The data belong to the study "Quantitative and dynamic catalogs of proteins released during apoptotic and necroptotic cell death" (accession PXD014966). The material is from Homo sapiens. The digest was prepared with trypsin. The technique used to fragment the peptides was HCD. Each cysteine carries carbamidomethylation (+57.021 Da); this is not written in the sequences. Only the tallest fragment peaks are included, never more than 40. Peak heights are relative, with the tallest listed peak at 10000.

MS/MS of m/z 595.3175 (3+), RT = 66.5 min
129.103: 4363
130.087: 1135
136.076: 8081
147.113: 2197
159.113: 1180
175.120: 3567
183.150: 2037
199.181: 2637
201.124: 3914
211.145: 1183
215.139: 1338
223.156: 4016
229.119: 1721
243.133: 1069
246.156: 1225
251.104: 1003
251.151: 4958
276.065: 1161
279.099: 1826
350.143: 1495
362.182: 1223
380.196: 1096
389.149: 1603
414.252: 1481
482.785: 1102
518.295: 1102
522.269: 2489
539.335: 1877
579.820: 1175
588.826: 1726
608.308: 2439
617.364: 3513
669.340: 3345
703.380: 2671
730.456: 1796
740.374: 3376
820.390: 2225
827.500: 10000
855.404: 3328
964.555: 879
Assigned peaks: 175.120 y1+ +R, 518.295 y4+ +ETL, 617.364 y5+ +V, 730.456 y6+ +I, 827.500 y7+ +P, 414.252 y7++, 964.555 y8+ +H, 482.785 y8++, 588.826 y10++ +PD, 251.151 b2+ +HL, 380.196 b3+ +E, 608.308 b5+ +IN[+0.9840], 820.390 b7+ +PD, 579.820 y10-H2O++, 362.182 b3-H2O+, 740.374 b13-NH3++, 223.156 a2+, 183.150 int(PI-CO), 201.124 int(IN[+0.9840]-CO), 211.145 int(PI), 215.139 int(TL), 229.119 int(IN[+0.9840]), 243.133 int(LE)
Assignment: HLEIN[+0.9840]PDHPIVETLR
Estimated confidence: 0.95
Chemical formula: C79H126N22O25
Theoretical neutral mass: 1782.9264 Da
Error: +2.4 ppm
Bond coverage: 9 of 14
Species: Homo sapiens
Neutral mass: 1782.931 Da